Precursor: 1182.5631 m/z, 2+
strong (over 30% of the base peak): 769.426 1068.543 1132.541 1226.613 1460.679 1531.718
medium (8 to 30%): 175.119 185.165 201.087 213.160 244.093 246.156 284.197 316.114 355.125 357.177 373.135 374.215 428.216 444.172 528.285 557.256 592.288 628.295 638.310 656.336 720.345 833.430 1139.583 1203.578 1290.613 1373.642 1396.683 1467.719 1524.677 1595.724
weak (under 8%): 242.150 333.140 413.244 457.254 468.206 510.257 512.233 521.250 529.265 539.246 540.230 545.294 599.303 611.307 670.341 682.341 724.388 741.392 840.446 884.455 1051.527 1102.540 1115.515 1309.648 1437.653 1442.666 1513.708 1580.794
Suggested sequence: LVAEDQLASM[Oxidation]SAPSDIQAM[Oxidation]QAR
Estimated confidence: 99%
Other possibilities: n/a
Mods: oxidation on M10 and oxidation on M19; Chemical formula: C96H162N28O37S2; Precursor error: +0.8 ppm; Intensity explained: 73%; Backbone bonds with an ion: 16 of 21; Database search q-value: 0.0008; Residues the ladder does not order: L1-V2, D5-L7, P13-D15
Peak assignments:
* 175.119 = y1
* 185.165 = a2
* 201.087 = int AE
* 213.160 = b2
* 242.150 = int QL
* 244.093 = int DQ
* 246.156 = y2
* 284.197 = b3
* 316.114 = int AED
* 355.125 = int EDQ-18
* 357.177 = int DQL
* 373.135 = int EDQ
* 374.215 = y3
* 413.244 = b4
* 428.216 = int DQLA
* 444.172 = int AEDQ
* 457.254 = y4-64
* 510.257 = b5-18
* 521.250 = y4
* 592.288 = y5
* 638.310 = b6-18
* 720.345 = y6
* 833.430 = y7
* 840.446 = b8
* 884.455 = y8-64
* 1068.543 = y10-64
* 1115.515 = y10-17
* 1132.541 = y10
* 1139.583 = y11-64
* 1203.578 = y11
* 1226.613 = y12-64
* 1290.613 = y12
* 1373.642 = y13-64
* 1437.653 = y13
* 1460.679 = y14-64
* 1524.677 = y14
* 1531.718 = y15-64
* 1595.724 = y15

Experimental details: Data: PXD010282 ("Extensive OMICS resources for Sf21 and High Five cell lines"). The study's record names Spodoptera frugiperda and Trichoplusia ni. The protease here was trypsin. Processing: isotope clusters collapsed and converted to charge 1; other peaks left as measured.